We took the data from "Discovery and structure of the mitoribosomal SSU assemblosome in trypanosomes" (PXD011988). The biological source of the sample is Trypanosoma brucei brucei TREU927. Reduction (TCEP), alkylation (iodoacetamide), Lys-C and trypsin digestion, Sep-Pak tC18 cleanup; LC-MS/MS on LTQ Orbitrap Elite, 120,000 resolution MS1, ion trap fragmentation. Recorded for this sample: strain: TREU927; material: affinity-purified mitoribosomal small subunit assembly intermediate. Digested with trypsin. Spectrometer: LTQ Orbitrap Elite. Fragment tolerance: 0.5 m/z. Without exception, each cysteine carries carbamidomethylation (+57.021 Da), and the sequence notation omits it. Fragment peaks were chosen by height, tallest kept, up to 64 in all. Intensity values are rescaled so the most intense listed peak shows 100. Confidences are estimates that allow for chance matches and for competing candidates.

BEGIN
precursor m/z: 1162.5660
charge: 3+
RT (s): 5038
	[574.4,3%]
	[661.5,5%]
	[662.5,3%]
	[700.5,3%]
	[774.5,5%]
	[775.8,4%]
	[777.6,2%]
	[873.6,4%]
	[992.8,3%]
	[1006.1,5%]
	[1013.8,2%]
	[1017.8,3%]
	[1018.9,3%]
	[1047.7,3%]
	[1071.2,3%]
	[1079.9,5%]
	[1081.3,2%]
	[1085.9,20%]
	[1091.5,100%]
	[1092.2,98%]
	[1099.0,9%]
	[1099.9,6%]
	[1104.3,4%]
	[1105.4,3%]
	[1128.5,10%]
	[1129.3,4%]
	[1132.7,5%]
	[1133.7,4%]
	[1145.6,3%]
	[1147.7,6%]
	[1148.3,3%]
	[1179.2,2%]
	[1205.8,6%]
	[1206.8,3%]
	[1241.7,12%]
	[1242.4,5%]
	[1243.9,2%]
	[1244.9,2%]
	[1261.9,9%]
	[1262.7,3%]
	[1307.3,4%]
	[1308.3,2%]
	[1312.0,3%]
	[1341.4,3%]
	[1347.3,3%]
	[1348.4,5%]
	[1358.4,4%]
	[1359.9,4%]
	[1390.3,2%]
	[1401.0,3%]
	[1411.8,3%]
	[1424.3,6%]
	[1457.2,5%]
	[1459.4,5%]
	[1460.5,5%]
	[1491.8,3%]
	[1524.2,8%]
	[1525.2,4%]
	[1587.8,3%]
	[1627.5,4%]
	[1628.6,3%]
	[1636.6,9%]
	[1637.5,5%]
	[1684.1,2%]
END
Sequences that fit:
  TIPQEAMSFANVSQENLQTLEDGSVISTLGAGR, carrying a sodium ion in place of a proton (+21.982 Da) at an undetermined site 40%
Measured neutral mass: 3484.676 Da
Labelled peaks:
  1099.0 y(21)^2+
  1636.6 y(31)^2+
  1261.9 y(13)
  1524.2 y(29)^2+
  1205.8 y(23)^2+
  661.5 y(7)
  1132.7 y(12)
  1459.4 y(28)^2+
  774.5 y(8)
  1006.1 b(18)^2+
  1307.3 b(24)^2+
  1133.7 y(12) isotope
  1358.4 y(26)^2+
  873.6 y(9)
  1262.7 y(13) isotope
  1017.8 y(11)
  1018.9 y(11) isotope
  574.4 y(6)